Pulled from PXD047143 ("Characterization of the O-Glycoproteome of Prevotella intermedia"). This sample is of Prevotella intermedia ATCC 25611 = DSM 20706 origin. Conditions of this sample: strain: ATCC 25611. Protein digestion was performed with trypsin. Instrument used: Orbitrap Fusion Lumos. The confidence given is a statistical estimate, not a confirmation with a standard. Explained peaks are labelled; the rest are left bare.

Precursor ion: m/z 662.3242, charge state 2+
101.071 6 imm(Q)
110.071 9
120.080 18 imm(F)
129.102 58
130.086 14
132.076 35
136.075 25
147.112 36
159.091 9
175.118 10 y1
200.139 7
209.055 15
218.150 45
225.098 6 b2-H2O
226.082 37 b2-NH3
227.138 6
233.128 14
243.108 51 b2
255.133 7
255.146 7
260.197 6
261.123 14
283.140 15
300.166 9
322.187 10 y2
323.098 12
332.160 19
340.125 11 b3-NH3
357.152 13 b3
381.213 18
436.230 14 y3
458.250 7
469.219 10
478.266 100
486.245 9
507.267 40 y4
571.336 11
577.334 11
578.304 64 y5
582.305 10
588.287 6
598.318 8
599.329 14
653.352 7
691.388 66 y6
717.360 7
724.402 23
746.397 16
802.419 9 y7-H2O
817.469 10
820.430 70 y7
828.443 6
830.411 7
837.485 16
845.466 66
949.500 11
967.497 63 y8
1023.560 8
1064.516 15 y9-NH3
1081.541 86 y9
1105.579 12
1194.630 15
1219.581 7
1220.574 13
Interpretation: NQNFELAANFR (secure)
Modifications: none
Elemental formula: C58H86N18O18
Precursor error: -2.2 ppm
Cleavages seen: 9 of 10
Measured neutral mass: 1322.634 Da